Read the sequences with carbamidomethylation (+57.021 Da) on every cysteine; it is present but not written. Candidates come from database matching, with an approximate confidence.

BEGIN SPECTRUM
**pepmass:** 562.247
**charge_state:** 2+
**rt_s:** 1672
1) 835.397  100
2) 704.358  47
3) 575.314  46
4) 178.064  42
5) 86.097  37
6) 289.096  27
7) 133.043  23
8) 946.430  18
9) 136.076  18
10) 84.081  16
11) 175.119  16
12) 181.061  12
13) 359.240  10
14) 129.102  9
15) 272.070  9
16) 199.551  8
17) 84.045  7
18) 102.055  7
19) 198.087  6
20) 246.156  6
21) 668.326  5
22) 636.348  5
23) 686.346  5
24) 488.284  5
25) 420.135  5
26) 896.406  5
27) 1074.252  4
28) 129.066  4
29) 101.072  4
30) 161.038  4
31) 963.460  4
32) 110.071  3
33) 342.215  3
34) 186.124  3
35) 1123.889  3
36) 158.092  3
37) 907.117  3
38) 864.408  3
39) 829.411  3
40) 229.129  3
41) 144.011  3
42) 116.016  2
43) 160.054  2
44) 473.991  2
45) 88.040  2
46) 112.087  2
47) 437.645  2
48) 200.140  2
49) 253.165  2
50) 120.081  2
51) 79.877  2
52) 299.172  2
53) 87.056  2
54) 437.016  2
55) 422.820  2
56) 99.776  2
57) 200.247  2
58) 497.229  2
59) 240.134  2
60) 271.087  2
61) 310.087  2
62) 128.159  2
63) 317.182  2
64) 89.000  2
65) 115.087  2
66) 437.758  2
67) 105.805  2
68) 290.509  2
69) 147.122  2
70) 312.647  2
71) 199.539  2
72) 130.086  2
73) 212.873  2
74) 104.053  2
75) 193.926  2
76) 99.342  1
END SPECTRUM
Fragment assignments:
175.119  y1 +R
246.156  y2 +A
359.240  y3 +I
488.284  y4 +E
575.314  y5 +S
704.358  y6 +E
835.397  y7 +M
963.460  y8 +Q
289.096  b2 +CQ
420.135  b3 +M
158.092  y1-NH3
229.129  y2-NH3
342.215  y3-NH3
686.346  y6-H2O
946.430  y8-NH3
271.087  b2-H2O
272.070  b2-NH3
133.043  a1
84.045  Imm-E-H2O
86.097  Imm-L/I
101.072  Imm-Q
102.055  Imm-E
104.053  Imm-M
112.087  Imm-R-NH3
Top candidate: CQMESEIAR 99%
PTMs: only the fixed ones
Theoretical neutral mass: 1122.4798 Da
Intensity explained: 63%
Bonds covered: 8 of 8
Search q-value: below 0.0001
Protein: DUF4296 domain-containing protein (A0A3Q0KK58)
Taxon: Schistosoma mansoni
Order not fixed by the main ion series: none

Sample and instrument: Sample: Schistosoma mansoni. The peptides come from proteins digested with trypsin.